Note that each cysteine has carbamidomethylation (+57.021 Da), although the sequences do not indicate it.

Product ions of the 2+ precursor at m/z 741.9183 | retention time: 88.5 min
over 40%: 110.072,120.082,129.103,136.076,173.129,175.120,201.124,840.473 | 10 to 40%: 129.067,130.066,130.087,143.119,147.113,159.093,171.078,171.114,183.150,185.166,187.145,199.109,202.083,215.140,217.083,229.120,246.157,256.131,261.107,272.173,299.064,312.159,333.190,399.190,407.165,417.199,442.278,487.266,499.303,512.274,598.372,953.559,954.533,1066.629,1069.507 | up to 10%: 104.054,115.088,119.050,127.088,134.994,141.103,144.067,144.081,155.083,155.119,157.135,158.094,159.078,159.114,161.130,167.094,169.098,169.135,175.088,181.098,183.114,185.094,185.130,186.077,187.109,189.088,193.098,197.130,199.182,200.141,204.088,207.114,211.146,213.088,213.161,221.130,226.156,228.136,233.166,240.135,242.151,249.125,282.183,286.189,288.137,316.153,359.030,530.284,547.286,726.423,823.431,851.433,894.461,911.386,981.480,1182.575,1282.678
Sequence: SLDTLINQVGGPLR (near certain, 99%)
Modifications: none | Calculated monoisotopic mass: 1481.8202 Da | Precursor mass error: +1.3 ppm | Explained intensity: 24% | Backbone bonds with an ion: 10 of 13 | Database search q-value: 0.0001
Annotation:
175.120 y1
442.278 y4
499.303 y5
598.372 y6
726.423 y7
840.473 y8
953.559 y9
1066.629 y10
201.124 b2
316.153 b3
417.199 b4
530.284 b5
158.094 y1-NH3
183.114 b2-H2O
399.190 b4-H2O
512.274 b5-H2O
173.129 a2

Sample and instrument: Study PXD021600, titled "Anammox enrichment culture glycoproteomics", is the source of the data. Species listed for the study: Candidatus Kuenenia stuttgartensis and Candidatus Brocadia sapporoensis. Sample conditions: material: enrichment culture biomass. The peptides result from digestion with trypsin. How were the spectra acquired? On Q Exactive, using HCD.